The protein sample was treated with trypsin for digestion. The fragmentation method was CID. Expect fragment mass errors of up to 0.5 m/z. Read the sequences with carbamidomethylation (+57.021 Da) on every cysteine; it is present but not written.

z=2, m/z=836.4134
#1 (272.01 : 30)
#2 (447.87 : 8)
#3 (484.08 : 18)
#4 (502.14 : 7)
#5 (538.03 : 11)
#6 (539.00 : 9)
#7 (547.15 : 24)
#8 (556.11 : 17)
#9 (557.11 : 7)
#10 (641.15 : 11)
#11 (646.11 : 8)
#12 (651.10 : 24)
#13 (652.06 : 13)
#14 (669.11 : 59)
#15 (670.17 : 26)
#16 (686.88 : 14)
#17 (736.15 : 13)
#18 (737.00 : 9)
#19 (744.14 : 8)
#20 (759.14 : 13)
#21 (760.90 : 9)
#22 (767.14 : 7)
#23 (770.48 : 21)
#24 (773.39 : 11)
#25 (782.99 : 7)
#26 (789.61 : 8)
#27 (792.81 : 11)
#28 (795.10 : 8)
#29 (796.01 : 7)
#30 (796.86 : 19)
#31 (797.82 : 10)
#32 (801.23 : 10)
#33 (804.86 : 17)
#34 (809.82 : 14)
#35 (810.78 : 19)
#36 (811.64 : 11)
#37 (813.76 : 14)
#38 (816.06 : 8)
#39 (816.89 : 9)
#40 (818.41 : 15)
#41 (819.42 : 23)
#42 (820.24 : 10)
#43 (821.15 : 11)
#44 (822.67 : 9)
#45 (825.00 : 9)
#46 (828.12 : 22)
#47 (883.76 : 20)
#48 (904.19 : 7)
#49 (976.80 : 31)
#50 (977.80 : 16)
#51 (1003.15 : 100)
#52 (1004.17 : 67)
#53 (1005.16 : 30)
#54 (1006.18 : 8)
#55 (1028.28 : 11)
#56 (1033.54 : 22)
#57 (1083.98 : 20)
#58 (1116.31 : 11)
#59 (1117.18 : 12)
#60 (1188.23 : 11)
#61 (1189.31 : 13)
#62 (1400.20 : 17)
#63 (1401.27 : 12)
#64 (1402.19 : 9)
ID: AEVGAGALPYCVPDPR, probability 90%
Chemical formula: C73H114N20O23S
Calculated mass: 1670.8086 Da
Precursor mass error: +2.2 ppm
Backbone bonds with an ion: 5 of 15
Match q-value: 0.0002
Order not shown by the fragments: A1-E2, G4-A7, P9-V12, P13-R16
Interpreted peaks: 484.08 y4, 1003.15 y8, 502.14 y8(2+), 1116.31 y9, 686.88 y13(2+), 736.15 y14(2+), 556.11 b7, 669.11 b8, 538.03 b7-18, 651.10 b8-18, 641.15 a8, 272.01 y2 or a3, 557.11 b7 M+1, 652.06 b8-18 M+1, 670.17 b8 M+1, 1004.17 y8 M+1